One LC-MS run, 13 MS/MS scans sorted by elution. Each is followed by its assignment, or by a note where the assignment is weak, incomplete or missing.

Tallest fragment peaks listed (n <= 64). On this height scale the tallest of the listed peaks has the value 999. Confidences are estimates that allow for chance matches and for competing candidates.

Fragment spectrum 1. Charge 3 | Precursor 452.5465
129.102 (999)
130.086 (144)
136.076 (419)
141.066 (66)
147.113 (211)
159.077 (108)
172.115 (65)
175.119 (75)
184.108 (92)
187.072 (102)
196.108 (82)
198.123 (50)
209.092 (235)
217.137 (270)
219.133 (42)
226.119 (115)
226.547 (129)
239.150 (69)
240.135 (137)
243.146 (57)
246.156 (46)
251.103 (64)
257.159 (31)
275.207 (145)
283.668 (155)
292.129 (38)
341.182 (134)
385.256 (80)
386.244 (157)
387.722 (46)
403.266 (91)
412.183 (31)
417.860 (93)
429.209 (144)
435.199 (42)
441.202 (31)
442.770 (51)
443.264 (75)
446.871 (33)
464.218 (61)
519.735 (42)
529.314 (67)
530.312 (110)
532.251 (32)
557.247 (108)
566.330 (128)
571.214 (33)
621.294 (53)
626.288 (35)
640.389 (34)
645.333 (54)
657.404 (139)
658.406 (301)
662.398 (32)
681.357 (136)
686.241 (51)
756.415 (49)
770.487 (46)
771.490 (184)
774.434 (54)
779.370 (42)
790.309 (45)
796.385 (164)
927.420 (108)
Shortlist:
1. NKGEMDDYQKK - high
Monoisotopic mass: 1354.6187 Da | Mass error: -0.8 ppm | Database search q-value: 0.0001 | Source protein: ABC-type sugar transport system, periplasmic component (Ferpe_0452, H9UAP9) | Residues: 241-251
Ions assigned: 129.102 (y1-H2O) | 136.076 (imm(Y)) | 147.113 (y1) | 796.385 (y6) | 283.668 (y4(2+)) | 275.207 (y2) | 130.086 (y1-NH3) | 429.209 (b4) | 681.357 (y5) | 341.182 (y5(2+)) | 566.330 (y4) | 226.119 (b2-NH3) | 557.247 (y9(2+)) | 927.420 (y7) | 403.266 (y3) | 385.256 (y3-H2O) | 464.218 (y7(2+)) | 243.146 (b2) | 621.294 (y10(2+)) | 790.309 (b7) | 519.735 (y8-H2O(2+)) | 446.871 (p-NH3(3+)) | 412.183 (b4-NH3)

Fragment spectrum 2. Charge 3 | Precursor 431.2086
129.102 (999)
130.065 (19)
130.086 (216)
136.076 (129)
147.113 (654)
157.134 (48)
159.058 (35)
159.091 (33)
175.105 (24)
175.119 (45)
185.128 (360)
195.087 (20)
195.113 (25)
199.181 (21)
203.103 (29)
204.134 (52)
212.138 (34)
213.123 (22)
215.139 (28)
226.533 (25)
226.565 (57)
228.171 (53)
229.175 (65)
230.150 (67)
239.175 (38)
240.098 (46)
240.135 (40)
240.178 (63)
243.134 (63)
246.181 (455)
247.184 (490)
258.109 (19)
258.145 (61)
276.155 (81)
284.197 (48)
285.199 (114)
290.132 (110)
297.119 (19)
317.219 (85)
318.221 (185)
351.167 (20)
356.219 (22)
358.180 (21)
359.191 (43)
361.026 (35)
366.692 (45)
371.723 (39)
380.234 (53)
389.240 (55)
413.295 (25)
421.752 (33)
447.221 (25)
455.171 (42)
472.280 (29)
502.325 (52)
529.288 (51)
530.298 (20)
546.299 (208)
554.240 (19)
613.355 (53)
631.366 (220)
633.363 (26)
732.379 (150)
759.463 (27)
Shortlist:
1. HGMEVYKDGQK - medium
2. EC[Carbamidomethyl]C[Carbamidomethyl]DKPLLEK - very low
Ions assigned for the leading candidate: 129.102 (y1-H2O) | 147.113 (y1) | 130.086 (y1-NH3) | 136.076 (imm(Y)) | 258.145 (y2-NH3) | 455.171 (b4) | 447.221 (y4) | 195.087 (b2) | 554.240 (b5)

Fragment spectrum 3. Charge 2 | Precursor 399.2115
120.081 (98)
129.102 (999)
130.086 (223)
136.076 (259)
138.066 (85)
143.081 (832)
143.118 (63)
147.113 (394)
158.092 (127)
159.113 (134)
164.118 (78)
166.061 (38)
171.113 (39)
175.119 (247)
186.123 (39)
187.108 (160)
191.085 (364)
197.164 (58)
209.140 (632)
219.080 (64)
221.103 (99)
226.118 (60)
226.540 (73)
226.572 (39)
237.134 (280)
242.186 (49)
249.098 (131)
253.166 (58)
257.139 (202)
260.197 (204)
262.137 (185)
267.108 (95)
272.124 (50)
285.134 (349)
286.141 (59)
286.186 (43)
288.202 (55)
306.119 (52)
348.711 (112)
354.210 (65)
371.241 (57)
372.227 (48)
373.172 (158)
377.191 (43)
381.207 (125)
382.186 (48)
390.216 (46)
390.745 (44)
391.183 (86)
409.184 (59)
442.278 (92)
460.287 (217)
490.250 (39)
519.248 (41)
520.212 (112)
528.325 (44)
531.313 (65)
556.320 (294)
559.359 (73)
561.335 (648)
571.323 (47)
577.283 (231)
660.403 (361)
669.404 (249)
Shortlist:
1. EHGVDLK - fairly high
Monoisotopic mass: 796.4079 Da | Mass error: +0.7 ppm | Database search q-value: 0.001 | Source protein: Pyruvate, phosphate dikinase (Ferpe_0884, H9UBV4) | Residues: 737-743
Ions assigned: 129.102 (y1-H2O) | 147.113 (y1) | 130.086 (y1-NH3) | 260.197 (y2) | 249.098 (b2-H2O) | 520.212 (b5-H2O) | 267.108 (b2) | 531.313 (y5) | 306.119 (b3-H2O) | 242.186 (y2-H2O)

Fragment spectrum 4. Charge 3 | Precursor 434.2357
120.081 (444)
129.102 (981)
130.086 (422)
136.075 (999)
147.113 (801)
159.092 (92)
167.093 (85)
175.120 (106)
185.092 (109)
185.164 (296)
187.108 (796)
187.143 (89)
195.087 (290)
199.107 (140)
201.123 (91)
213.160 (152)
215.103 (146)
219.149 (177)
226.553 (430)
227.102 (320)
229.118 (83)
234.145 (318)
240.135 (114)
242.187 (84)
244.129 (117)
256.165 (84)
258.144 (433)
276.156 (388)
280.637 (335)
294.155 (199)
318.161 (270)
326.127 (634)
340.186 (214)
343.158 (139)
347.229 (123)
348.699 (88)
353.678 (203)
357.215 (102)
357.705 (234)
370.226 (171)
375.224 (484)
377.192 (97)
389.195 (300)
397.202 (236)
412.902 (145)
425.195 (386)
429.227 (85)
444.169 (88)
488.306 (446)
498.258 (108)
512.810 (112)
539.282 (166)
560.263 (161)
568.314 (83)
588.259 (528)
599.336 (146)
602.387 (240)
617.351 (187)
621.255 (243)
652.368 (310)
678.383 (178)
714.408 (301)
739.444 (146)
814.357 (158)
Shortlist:
1. M[Oxidation]EATIHAALLSK - fairly high
Monoisotopic mass: 1299.6857 Da | Mass error: -0.3 ppm | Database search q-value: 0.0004 | Source protein: Phosphotransacetylase (Ferpe_0345, H9UAE3) | Residues: 184-195
Ions assigned: 129.102 (y1-H2O) | 147.113 (y1) | 130.086 (y1-NH3) | 234.145 (y2) | 602.387 (y6) | 370.226 (y7(2+)) | 739.444 (y7) | 412.902 (p-CH4SO(3+)) | 347.229 (y3) | 512.810 (y10(2+)) | 498.258 (b5-CH4SO)
Probable co-eluting peptide: MGHVYPEIVEK, charge 3, m/z 434.56; its peaks: 276.156 (y2) | 326.127 (b3) | 375.224 (y3) | 425.195 (b4) | 488.306 (y4) | 588.259 (b5) | 617.351 (y5) | 814.357 (b7)

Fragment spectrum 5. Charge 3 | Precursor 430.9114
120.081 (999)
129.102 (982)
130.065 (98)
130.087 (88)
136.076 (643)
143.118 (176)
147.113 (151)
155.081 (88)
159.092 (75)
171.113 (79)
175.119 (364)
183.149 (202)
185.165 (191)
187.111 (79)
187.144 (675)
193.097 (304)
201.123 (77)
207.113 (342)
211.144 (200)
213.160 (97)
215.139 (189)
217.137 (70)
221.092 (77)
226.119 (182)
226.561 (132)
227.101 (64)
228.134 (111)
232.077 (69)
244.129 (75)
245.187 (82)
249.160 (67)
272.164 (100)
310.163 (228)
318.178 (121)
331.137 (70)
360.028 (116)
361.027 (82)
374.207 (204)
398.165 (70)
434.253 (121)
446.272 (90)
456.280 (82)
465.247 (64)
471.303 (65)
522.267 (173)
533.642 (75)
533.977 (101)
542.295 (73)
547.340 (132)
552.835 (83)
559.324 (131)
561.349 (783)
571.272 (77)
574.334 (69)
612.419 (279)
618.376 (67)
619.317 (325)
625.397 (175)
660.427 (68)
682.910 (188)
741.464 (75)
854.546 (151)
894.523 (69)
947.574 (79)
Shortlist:
1. GKPLYIPGFGNK - high
Monoisotopic mass: 1289.7132 Da | Mass error: -0.6 ppm | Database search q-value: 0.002 | Source protein: Short-chain dehydrogenase (Ferpe_0626, H9UB62) | Residues: 222-233
Ions assigned: 120.081 (imm(F)) | 129.102 (y1-H2O) | 136.076 (imm(Y)) | 619.317 (y6) | 310.163 (y6(2+)) | 374.207 (internal PLY) | 522.267 (y5) | 147.113 (y1) | 559.324 (b5) | 318.178 (y3) | 130.087 (y1-NH3) | 244.129 (y2-NH3) | 542.295 (b5-NH3) | 465.247 (y4)

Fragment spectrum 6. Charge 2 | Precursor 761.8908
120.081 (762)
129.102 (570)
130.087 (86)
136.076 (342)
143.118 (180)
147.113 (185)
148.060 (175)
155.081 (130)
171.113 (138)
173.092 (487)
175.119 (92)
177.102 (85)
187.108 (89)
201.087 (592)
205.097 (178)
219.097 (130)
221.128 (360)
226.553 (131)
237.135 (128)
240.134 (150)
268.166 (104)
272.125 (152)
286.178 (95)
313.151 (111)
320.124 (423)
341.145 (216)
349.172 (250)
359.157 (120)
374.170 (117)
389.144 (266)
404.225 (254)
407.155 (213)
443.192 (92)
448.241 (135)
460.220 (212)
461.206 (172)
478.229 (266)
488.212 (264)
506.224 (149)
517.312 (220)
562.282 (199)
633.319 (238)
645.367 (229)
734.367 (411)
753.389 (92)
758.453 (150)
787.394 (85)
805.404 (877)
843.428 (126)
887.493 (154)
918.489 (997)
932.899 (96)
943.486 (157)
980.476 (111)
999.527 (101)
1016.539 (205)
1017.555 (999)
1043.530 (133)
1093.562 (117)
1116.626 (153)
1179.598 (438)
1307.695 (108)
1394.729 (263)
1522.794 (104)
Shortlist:
1. FGDSVVLATANVSDK - high
Monoisotopic mass: 1521.7675 Da | Mass error: -0.3 ppm | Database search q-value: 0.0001 | Source protein: Polyribonucleotide nucleotidyltransferase (pnp, H9U9Z9) | Residues: 34-48
Ions assigned: 1017.555 (y10) | 918.489 (y9) | 805.404 (y8) | 120.081 (imm(F)) | 129.102 (y1-H2O) | 173.092 (internal AT) | 320.124 (b3) | 734.367 (y7) | 389.144 (b4-H2O) | 478.229 (a5) | 488.212 (b5-H2O) | 349.172 (y3) | 633.319 (y6) | 407.155 (b4) | 562.282 (y5) | 147.113 (y1) | 205.097 (b2) | 943.486 (b10-H2O) | 1116.626 (y11) | 506.224 (b5) | 448.241 (y4) | 155.081 (internal AT-H2O) | 359.157 (internal GDSV) | 268.166 (internal SVV-H2O) | 286.178 (internal SVV) | 187.108 (internal SV) | 130.087 (y1-NH3) | 787.394 (y8-H2O) | 177.102 (a2)

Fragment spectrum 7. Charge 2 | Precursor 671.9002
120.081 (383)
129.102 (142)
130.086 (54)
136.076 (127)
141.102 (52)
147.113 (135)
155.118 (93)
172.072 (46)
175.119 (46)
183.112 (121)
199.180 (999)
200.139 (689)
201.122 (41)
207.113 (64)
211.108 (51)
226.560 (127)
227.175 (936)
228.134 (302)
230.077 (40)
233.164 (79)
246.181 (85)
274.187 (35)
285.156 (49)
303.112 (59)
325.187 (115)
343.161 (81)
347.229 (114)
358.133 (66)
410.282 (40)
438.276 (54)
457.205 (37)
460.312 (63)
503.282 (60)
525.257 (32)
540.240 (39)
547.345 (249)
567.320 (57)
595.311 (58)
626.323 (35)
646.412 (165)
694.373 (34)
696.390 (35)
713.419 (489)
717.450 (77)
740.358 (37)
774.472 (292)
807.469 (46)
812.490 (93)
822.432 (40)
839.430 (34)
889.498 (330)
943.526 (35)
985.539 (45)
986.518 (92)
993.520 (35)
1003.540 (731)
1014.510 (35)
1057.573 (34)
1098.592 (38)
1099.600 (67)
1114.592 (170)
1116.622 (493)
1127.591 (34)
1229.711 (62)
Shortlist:
1. ILINDGAVSLTVK - high
Monoisotopic mass: 1341.7868 Da | Mass error: -0.7 ppm | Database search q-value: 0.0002 | Source protein: Pyruvate kinase (Ferpe_1273, H9UCW0) | Residues: 121-133
Ions assigned: 199.180 (a2) | 227.175 (b2) | 1003.540 (y10) | 200.139 (internal IN-CO) | 1116.622 (y11) | 889.498 (y9) | 228.134 (internal IN) | 774.472 (y8) | 547.345 (y5) | 646.412 (y6) | 129.102 (y1-H2O) | 147.113 (y1) | 183.112 (internal SL-H2O) | 347.229 (y3) | 986.518 (y10-NH3) | 246.181 (y2) | 343.161 (internal IND) | 717.450 (y7) | 1099.600 (y11-NH3) | 358.133 (internal NDGA) | 460.312 (y4) | 1229.711 (y12) | 130.086 (y1-NH3) | 985.539 (y10-H2O) | 201.122 (internal SL) | 230.077 (internal ND)

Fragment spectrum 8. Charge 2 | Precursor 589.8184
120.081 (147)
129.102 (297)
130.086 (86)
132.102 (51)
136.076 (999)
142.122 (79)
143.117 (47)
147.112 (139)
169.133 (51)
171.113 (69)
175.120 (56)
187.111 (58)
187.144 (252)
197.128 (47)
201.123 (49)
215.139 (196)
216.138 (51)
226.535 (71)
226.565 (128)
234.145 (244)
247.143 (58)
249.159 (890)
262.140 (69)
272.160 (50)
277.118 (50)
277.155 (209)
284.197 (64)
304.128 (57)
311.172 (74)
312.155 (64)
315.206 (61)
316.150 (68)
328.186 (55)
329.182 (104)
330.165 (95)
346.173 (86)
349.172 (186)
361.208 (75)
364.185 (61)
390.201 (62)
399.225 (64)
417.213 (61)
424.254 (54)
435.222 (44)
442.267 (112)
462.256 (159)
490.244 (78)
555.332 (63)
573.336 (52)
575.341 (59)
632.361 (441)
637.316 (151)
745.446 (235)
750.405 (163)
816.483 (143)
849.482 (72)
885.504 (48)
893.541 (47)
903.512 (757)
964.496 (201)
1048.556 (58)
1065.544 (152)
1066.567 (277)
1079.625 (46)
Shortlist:
1. ITDVLFEVDK - high
Monoisotopic mass: 1177.6231 Da | Mass error: -0.7 ppm | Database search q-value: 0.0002 | Source protein: Chromosome partition protein Smc (smc, H9UEK4) | Residues: 184-193
Ions assigned: 129.102 (y1-H2O) | 187.144 (a2) | 964.496 (y8) | 215.139 (b2) | 750.405 (y6) | 1065.544 (y9) | 637.316 (y5) | 120.081 (imm(F)) | 147.112 (y1) | 330.165 (b3) | 130.086 (y1-NH3) | 361.208 (y3) | 262.140 (y2) | 316.150 (internal TDV) | 312.155 (b3-H2O) | 390.201 (internal LFE) | 328.186 (internal DVL) | 197.128 (b2-H2O)
Probable co-eluting peptide: IYSAIGLLDSK, charge 2, m/z 590.33; its peaks: 234.145 (y2) | 277.155 (b2) | 349.172 (y3) | 364.185 (b3) | 435.222 (b4) | 462.256 (y4) | 575.341 (y5) | 632.361 (y6) | 745.446 (y7) | 816.483 (y8) | 903.512 (y9)

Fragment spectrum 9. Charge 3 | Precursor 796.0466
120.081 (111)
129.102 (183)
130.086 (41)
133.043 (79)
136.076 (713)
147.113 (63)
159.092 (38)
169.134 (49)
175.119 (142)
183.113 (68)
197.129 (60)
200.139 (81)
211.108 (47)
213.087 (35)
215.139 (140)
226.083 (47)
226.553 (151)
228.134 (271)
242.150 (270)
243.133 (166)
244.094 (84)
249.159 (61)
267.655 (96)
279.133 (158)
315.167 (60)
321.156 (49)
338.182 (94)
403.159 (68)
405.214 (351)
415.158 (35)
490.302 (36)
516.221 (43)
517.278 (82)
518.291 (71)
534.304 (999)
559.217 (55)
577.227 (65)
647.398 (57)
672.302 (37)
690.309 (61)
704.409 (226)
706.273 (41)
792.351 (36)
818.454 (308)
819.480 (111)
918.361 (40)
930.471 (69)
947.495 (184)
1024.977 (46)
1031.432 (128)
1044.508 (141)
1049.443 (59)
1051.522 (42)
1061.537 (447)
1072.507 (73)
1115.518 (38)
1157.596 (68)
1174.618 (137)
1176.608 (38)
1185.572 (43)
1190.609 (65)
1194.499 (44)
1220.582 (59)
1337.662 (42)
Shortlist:
1. IEC[Carbamidomethyl]SSLEETYINENGIPVYR - high
Monoisotopic mass: 2385.1158 Da | Mass error: +0.9 ppm | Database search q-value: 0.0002 | Source protein: Glycosyltransferase (Ferpe_0109, H9U9S8) | Residues: 49-68
Ions assigned: 534.304 (y4) | 136.076 (imm(Y)) | 1061.537 (y9) | 818.454 (y7) | 228.134 (internal IN) | 704.409 (y6) | 947.495 (y8) | 243.133 (b2) | 175.119 (y1) | 1044.508 (y9-NH3) | 215.139 (a2) | 1174.618 (y10) | 1031.432 (b9-H2O) | 267.655 (y4(2+)) | 338.182 (y2) | 244.094 (internal NE) | 517.278 (y4-NH3) | 200.139 (internal IN-CO) | 133.043 (imm(C(cam))) | 1072.507 (y18(2+)) | 930.471 (y8-NH3) | 403.159 (b3) | 1157.596 (y10-NH3) | 577.227 (b5) | 690.309 (b6) | 197.129 (internal PV) | 1049.443 (b9) | 559.217 (b5-H2O) | 321.156 (y2-NH3) | 169.134 (internal PV-CO) | 226.083 (internal NE-H2O) | 1194.499 (b10-H2O) | 672.302 (b6-H2O) | 415.158 (internal NENG)

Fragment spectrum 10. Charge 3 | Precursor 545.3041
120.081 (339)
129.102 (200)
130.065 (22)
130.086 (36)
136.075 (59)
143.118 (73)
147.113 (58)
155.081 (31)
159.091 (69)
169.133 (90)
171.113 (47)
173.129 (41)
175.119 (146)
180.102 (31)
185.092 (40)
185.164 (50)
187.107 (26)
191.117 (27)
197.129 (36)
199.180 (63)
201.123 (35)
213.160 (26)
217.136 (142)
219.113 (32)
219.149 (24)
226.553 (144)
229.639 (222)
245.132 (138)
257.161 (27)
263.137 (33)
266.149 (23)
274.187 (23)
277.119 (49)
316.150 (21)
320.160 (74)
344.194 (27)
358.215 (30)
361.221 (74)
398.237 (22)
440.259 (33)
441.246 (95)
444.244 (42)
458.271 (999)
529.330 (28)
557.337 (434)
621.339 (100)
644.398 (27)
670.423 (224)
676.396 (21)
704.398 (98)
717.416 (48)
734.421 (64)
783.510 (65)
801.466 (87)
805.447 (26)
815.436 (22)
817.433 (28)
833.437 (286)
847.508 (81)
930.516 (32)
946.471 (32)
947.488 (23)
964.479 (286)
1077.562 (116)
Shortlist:
1. KSEVIFEMLVPSVR - high
Monoisotopic mass: 1632.8909 Da | Mass error: -0.3 ppm | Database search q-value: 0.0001 | Source protein: Phosphate transport system permease protein PstA (Ferpe_1796, H9UEA6) | Residues: 174-187
Ions assigned: 458.271 (y4) | 120.081 (imm(F)) | 833.437 (b7) | 964.479 (b8) | 670.423 (y6) | 229.639 (y4(2+)) | 175.119 (y1) | 217.136 (internal ML-CO) | 245.132 (internal ML) | 1077.562 (b9) | 704.398 (b6) | 441.246 (y4-NH3) | 169.133 (internal VP-CO) | 801.466 (y7) | 361.221 (y3) | 185.164 (internal VI-CO) | 277.119 (internal FE) | 444.244 (b4) | 185.092 (internal PS) | 197.129 (internal VP) | 440.259 (y4-H2O) | 946.471 (b8-H2O) | 344.194 (y3-NH3) | 257.161 (y2-NH3) | 213.160 (internal VI) | 805.447 (a7) | 187.107 (internal SV) | 274.187 (y2) | 815.436 (b7-H2O) | 316.150 (internal SEV)

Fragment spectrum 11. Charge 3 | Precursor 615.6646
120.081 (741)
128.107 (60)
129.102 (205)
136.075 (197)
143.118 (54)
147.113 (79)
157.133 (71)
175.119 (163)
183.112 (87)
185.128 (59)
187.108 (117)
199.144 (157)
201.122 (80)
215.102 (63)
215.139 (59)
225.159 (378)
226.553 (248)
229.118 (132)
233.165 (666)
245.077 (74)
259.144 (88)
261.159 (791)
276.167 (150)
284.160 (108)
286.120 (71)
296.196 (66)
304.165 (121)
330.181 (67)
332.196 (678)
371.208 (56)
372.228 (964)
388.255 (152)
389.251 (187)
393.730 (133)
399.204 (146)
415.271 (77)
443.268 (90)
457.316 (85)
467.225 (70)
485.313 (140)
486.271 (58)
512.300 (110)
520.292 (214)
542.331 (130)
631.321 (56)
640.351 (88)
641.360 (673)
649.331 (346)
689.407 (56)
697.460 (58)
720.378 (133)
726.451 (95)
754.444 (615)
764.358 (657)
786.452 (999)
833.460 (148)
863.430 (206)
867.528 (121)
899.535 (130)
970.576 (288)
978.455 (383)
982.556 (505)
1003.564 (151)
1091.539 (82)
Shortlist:
1. LRELEILDVDEMLTR - high
Monoisotopic mass: 1843.9713 Da | Mass error: +0.3 ppm | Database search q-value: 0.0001 | Source protein: GAF domain-containing protein (Ferpe_1826, H9UED4) | Residues: 164-178
Ions assigned: 372.228 (y3-NH3) | 641.360 (b5) | 764.358 (y6) | 754.444 (b6) | 982.556 (b8) | 978.455 (y8) | 649.331 (y5) | 520.292 (y4) | 863.430 (y7) | 389.251 (y3) | 175.119 (y1) | 276.167 (y2) | 867.528 (b7) | 726.451 (a6) | 259.144 (y2-NH3) | 1091.539 (y9) | 631.321 (y5-H2O)
Probable co-eluting peptide: FLALPGMILQK, charge 2, m/z 615.87; its peaks: 147.113 (y1) | 261.159 (b2) | 332.196 (b3) | 388.255 (y3) | 542.331 (b5) | 786.452 (y7) | 899.535 (y8) | 970.576 (y9)

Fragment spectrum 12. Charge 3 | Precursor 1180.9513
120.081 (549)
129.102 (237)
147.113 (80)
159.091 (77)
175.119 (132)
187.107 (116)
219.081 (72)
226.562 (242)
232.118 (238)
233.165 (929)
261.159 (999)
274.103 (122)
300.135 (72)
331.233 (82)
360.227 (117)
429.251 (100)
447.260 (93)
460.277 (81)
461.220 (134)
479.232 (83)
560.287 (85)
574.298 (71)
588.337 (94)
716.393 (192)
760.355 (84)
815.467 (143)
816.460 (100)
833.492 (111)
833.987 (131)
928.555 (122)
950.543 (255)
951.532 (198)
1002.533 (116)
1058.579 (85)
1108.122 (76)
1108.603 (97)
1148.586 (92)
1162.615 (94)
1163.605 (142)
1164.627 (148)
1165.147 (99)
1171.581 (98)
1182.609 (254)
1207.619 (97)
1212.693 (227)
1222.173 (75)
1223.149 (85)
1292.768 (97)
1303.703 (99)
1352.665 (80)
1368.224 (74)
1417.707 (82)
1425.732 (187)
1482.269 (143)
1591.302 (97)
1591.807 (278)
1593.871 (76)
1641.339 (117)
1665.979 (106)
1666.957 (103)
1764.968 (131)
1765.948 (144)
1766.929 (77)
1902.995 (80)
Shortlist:
1. FLVSMLDEYDIVITHGNGPQVGNLLVQQELAK - high
Monoisotopic mass: 3539.8334 Da | Mass error: -0.4 ppm | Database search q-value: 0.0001 | Source protein: Carbamate kinase (Ferpe_2062, H9UF15) | Residues: 36-67
Ions assigned: 261.159 (b2) | 233.165 (a2) | 120.081 (imm(F)) | 1591.807 (y29(2+) iso1) | 129.102 (y1-H2O) | 1212.693 (y11) | 951.532 (y18(2+)) | 716.393 (y6) | 1425.732 (y26(2+)) | 1482.269 (y27(2+)) | 815.467 (y7) | 1764.968 (y17) | 928.555 (y8) | 360.227 (b3) | 187.107 (internal VS) | 429.251 (b4-H2O) | 1303.703 (y24(2+)) | 1591.302 (y29(2+)) | 588.337 (y5) | 447.260 (b4) | 560.287 (b5-H2O) | 1058.579 (y20(2+)) | 331.233 (y3) | 460.277 (y4) | 147.113 (y1) | 1108.122 (y21(2+)) | 1593.871 (y15) | 1222.173 (y23(2+)) | 1368.224 (y25(2+)) | 219.081 (internal SM)

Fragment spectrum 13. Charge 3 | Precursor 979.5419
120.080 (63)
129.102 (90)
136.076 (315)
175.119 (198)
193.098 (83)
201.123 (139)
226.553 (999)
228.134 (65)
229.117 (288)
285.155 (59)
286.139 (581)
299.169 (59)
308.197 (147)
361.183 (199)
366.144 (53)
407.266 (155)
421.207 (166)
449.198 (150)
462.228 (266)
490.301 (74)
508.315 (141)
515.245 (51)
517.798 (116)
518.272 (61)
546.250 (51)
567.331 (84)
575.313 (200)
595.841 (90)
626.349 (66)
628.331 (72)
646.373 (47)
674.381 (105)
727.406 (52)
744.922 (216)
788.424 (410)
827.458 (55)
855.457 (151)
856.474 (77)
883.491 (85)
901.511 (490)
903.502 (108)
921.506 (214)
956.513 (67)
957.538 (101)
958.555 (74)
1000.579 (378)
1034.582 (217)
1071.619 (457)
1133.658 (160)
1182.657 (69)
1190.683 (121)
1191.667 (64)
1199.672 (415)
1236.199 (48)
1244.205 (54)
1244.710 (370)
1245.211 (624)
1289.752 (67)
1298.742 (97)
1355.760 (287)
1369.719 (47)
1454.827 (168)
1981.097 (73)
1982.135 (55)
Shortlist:
1. DLGYPPLVTPTSQIVGVQAVLNVLTGER - high
Monoisotopic mass: 2935.6019 Da | Mass error: +0.7 ppm | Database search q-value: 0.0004 | Source protein: Pyruvate/oxaloacetate carboxyltransferase (Ferpe_2028, H9UEY2) | Residues: 331-358
Ions assigned: 1245.211 (y24(2+) iso1) | 286.139 (b3) | 901.511 (y8) | 1071.619 (y10) | 1199.672 (y11) | 788.424 (y7) | 1000.579 (y9) | 1244.710 (y24(2+)) | 136.076 (imm(Y)) | 229.117 (b2) | 1355.760 (y13) | 462.228 (y4) | 575.313 (y5) | 361.183 (y3) | 175.119 (y1) | 1454.827 (y14) | 421.207 (a4) | 407.266 (internal PPLV) | 855.457 (b8) | 449.198 (b4) | 308.197 (internal PPL) | 508.315 (internal PPLVT) | 201.123 (a2) | 903.502 (y26(3+)) | 674.381 (y6) | 1298.742 (y12) | 883.491 (y8-H2O) | 1981.097 (y19) | 1182.657 (y11-NH3) | 956.513 (b9) | 626.349 (internal PTSQIV) | 228.134 (internal VQ) | 285.155 (internal GVQ) | 299.169 (internal VQA) | 546.250 (b5) | 1236.199 (y24-NH3(2+))

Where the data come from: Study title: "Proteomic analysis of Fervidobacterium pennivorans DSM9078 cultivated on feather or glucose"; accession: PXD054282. The specimen is from Fervidobacterium pennivorans DSM 9078. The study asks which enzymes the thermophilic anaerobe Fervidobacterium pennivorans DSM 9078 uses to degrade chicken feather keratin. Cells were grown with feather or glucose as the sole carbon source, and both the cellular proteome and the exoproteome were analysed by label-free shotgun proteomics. Sample details: strain: DSM 9078; genome: CP003260. Digest: trypsin. Instrument | Orbitrap Exploris 480.